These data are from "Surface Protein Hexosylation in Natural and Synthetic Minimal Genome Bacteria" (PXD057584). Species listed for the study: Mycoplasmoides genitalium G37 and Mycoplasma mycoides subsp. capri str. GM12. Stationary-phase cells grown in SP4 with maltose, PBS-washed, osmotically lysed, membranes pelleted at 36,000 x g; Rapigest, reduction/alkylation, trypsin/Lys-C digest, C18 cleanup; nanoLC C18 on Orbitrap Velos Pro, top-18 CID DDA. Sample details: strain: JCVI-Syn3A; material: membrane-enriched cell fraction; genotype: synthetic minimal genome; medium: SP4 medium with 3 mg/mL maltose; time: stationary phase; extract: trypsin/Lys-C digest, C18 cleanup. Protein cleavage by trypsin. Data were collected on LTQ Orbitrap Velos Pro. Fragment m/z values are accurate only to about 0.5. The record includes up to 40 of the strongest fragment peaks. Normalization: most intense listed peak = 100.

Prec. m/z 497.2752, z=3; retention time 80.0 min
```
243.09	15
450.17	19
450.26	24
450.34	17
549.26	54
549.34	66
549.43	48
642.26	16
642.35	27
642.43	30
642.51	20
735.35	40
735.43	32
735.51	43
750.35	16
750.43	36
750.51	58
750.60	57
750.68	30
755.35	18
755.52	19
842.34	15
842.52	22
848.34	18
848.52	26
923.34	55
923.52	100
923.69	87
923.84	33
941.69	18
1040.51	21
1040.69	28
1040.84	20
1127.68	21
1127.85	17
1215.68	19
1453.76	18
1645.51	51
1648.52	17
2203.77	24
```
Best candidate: INETAIISVVSSEK
Conf.: 0.90
Modifications: none
Elemental formula: C64H112N16O24
Monoisotopic mass: 1488.8035 Da
Explained intensity: 31%
Backbone bonds with an ion: 6 of 13
Measured neutral mass: 1488.804 Da
Specificity: one end was not made by the enzyme
Peak assignments: 450.26 (y4), 549.34 (y5), 642.43 (b6), 735.51 (y7), 755.52 (b7), 842.52 (b8), 848.52 (y8), 923.52 (b9-H2O), 941.69 (b9), 1040.69 (b10), 1127.68 (b11)